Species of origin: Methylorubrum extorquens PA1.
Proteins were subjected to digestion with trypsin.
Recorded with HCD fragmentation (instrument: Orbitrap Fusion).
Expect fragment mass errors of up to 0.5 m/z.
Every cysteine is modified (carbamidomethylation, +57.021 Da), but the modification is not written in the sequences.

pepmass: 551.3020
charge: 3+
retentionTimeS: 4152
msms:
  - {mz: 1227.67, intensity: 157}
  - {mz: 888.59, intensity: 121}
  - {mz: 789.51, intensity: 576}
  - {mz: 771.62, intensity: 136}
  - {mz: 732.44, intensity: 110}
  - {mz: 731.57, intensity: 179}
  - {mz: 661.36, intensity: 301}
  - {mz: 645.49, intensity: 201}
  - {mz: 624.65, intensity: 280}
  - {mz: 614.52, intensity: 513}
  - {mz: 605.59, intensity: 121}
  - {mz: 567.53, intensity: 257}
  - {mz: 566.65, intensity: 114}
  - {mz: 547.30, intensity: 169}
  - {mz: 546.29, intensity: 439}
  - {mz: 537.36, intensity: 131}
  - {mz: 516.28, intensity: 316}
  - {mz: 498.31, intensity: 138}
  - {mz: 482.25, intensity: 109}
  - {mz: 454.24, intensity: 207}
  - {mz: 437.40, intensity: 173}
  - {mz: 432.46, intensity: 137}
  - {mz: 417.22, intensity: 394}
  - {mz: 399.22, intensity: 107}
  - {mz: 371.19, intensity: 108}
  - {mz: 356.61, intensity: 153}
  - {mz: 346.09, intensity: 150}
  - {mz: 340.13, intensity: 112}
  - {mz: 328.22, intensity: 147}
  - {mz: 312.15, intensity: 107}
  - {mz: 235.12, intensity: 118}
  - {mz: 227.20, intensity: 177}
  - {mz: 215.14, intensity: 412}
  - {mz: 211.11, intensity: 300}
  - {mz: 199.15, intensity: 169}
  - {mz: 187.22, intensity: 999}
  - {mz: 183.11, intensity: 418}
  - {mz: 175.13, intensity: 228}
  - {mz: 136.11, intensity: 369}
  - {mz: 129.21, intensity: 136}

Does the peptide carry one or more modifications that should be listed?
None.

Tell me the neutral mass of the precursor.
That works out to 1650.884 Da: (m/z − 1.00728) × 3.

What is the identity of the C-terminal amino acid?
Lysine, i.e. K.

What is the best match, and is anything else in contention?
TLPIPELNEEVAAQK
Estimated confidence: near certain, 99%

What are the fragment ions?
187.22: a2+, 215.14: b2+, 312.15: b3+, 328.22: y3-H2O+, 346.09: y3+, 399.22: y4-H2O+, 417.22: y4+, 498.31: y5-H2O+, 516.28: y5+, 614.52: y11++, 1227.67: y11+

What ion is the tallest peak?
The m/z 187.22 peak is a2+, meaning the first 2 residues (TL), charge 1+, minus CO.